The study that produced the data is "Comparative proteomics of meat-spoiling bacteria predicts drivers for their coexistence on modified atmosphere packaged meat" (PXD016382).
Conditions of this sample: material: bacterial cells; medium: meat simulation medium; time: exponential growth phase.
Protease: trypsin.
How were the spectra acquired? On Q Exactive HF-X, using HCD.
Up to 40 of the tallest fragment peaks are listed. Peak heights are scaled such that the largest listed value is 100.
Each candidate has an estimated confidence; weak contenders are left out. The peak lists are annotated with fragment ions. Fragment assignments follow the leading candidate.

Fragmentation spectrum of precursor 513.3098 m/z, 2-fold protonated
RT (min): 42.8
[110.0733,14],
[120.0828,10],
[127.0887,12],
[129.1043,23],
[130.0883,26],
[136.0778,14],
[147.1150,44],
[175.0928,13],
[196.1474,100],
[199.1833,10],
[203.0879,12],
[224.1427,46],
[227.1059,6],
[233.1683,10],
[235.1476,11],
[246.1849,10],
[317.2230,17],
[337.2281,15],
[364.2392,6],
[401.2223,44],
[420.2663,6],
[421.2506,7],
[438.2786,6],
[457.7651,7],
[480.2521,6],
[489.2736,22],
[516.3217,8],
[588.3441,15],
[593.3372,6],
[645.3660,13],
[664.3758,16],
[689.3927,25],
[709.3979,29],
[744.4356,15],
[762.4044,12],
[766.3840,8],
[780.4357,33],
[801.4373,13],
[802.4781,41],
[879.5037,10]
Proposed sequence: unassigned
Measured neutral mass: 1024.605 Da